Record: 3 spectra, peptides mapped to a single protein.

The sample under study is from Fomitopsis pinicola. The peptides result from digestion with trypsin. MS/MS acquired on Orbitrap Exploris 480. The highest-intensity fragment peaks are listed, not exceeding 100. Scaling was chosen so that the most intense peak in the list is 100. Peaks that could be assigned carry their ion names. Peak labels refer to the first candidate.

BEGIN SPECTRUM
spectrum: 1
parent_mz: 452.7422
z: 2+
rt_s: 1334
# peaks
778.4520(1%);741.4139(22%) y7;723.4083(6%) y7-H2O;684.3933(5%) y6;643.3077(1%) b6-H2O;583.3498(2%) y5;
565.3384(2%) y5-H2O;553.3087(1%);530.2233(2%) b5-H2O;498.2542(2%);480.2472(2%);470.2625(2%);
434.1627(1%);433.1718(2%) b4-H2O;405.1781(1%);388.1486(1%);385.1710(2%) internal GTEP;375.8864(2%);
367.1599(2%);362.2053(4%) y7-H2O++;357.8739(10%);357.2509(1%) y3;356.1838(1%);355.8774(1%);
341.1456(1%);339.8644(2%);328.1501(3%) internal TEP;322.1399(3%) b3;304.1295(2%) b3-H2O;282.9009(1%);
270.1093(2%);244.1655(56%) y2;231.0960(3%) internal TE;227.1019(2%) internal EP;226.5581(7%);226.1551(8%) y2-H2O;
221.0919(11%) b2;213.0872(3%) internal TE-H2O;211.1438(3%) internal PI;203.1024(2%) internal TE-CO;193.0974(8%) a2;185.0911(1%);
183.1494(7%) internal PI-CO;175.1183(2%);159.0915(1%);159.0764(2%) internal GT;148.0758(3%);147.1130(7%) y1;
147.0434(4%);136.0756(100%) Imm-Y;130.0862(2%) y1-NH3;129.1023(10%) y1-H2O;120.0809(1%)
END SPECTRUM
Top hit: YGTEPIPK 99%

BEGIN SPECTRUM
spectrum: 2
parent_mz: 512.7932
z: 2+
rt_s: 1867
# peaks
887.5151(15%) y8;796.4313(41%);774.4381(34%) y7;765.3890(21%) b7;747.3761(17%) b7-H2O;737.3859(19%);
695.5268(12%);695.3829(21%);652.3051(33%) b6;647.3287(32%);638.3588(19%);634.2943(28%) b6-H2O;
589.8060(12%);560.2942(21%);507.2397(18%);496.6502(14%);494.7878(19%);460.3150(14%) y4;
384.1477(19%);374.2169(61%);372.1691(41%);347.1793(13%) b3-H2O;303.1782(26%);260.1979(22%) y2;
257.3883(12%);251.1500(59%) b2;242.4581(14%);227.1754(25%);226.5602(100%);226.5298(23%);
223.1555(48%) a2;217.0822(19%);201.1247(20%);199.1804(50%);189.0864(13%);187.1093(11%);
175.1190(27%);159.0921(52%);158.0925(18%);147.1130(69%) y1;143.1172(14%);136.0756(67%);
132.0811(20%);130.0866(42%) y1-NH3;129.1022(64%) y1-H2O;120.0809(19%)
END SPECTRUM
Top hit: HLNAESLLK 99%
Likely also present: YAHYVGQASWAGAR/3 at m/z 512.92, with 175.1190 = y1 | 303.1782 = y3 | 372.1691 = b3 | 374.2169 = y4 | 560.2942 = y5 | 647.3287 = y6

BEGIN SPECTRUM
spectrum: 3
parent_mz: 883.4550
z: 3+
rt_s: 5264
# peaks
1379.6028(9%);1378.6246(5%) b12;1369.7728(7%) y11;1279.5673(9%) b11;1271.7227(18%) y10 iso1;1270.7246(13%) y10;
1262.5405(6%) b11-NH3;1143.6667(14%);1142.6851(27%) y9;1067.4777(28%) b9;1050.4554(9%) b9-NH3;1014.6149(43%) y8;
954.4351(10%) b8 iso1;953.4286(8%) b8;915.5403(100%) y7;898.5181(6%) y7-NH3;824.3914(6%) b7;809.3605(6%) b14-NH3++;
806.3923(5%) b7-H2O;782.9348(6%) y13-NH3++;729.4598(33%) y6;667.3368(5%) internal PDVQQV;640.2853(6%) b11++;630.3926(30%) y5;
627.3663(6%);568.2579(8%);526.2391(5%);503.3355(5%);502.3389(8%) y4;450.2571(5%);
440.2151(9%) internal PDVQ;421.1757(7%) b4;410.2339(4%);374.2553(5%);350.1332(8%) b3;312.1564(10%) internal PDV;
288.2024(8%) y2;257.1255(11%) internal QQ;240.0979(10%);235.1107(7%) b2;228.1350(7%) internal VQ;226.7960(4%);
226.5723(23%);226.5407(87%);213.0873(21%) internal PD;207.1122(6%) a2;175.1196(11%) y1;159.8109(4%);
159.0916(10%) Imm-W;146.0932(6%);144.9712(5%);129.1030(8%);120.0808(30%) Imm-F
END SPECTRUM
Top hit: FSDAFKQENPDVQQVWVQTLLR 99%

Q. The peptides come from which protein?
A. Glutamate decarboxylase (FOMPIDRAFT_1056929, S8ESI2, Fomitopsis schrenkii).

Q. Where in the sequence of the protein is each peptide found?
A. HLNAESLLK (6-14), YGTEPIPK (41-48), FSDAFKQENPDVQQVWVQTLLR (424-445).

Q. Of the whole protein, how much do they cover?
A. 39 of the 535 residues, or 7%.